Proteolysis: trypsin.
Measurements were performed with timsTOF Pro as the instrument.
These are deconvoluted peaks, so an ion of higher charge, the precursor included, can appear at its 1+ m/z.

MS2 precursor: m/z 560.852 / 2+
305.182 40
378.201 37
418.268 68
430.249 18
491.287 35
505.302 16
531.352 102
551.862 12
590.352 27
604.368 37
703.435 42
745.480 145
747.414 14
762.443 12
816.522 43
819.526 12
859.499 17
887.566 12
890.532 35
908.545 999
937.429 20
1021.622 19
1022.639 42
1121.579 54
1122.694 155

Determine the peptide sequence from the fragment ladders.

Precursor neutral mass is 1119.689 Da (m/z 560.852, charge state 2+).

Take water plus a proton (19.018) as the start and read the y series from the C-terminus:
y(n) 305.182: +286.164 = a stretch of undetermined residues
y(n) 418.268: +113.086 = L/I
y(n) 531.352: +113.084 = L/I
y(n) 745.480: +214.128 = a gap that may be L/I + T (this step gives no order)
y(n) 908.545: +163.065 = Y
y(n) 1021.622: +113.077 = L/I
Difference between MH+ and the last y ion: 99.07 = V

The b series goes from the N-terminus, and its starting value is a proton (1.007):
b(n) 590.352: +589.345 = a stretch of undetermined residues
b(n) 703.435: +113.083 = L/I
b(n) 816.522: +113.087 = L/I
b(n) 887.566: +71.044 = A
Step from the final b ion to the whole peptide (MH+ - H2O): 215.12 = a gap that may be K + S (this step gives no order)

These steps get as far as VLY[214.128]LLA[215.12], leaving the gaps open. Leu and Ile weigh the same, so both are written L.

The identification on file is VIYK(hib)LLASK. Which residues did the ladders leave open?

K(hib) weighs 214.132, for the gap of 214.128.
SK weighs 215.127, for the gap of 215.12.
Peptide mass: 1119.690 Da (calculated).

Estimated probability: 0.90
Explained peaks: y3 = 305.182, int. YK(hib) = 378.201, y4 = 418.268, int. IYK(hib) = 491.287, y5 = 531.352, b4 = 590.352, int. IYK(hib)L = 604.368, b5 = 703.435, y6 = 745.480, b6 = 816.522, b7 = 887.566, y7-H2O = 890.532, y7 = 908.545, y8 = 1021.622